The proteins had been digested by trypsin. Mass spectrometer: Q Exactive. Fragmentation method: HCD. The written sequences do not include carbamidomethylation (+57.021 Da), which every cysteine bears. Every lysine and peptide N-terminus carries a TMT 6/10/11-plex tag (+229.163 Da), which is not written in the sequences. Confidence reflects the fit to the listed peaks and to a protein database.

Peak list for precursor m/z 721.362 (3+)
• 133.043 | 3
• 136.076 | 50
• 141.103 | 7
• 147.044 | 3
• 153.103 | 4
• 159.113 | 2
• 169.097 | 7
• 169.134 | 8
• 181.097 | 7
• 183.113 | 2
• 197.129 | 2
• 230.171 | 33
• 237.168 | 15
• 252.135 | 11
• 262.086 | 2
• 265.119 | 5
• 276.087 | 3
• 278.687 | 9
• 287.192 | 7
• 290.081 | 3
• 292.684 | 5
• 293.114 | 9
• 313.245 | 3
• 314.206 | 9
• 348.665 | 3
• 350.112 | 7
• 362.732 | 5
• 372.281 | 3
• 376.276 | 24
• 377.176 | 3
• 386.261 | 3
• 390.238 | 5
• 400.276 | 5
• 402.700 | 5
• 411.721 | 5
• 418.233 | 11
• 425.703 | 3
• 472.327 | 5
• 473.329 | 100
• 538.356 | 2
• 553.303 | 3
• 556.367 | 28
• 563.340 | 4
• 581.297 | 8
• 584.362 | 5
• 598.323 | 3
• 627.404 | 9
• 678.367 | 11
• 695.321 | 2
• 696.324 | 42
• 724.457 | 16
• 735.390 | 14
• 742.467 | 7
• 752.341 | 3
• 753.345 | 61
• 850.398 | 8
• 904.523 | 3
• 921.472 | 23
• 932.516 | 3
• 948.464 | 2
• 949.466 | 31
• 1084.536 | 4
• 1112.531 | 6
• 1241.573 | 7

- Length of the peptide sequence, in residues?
  15 residues in total.

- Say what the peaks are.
  136.076 is immonium Y; 141.103 is internal PA-CO; 169.097 is internal PA; 169.134 is internal PV-CO; 197.129 is internal PV; 230.171 is cleaved tag; 237.168 is y2 2+; 265.119 is internal YE-CO; 278.687 is y3-H3PO4 2+; 287.192 is b1; 293.114 is internal YE; 314.206 is y4-H3PO4 2+; 350.112 is internal PAT[Phospho]; 362.732 is y5-H3PO4 2+; 376.276 is y1; 390.238 is a2; 411.721 is y5 2+; 418.233 is b2; 473.329 is y2; 553.303 is a3; 556.367 is y3-H3PO4; 581.297 is b3; 627.404 is y4-H3PO4; 696.324 is b4; 724.457 is y5-H3PO4; 753.345 is b5; 850.398 is b6; 921.472 is a7; 949.466 is b7; 1084.536 is a8; 1112.531 is b8; 1241.573 is b9

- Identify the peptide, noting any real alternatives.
    GMYDGPVYEVPAT[Phospho]PK (prob. 99%)

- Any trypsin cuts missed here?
  None present.

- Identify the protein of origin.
  Dihydropyrimidinase-related protein 1 (Crmp1, P97427), residues 497 to 511.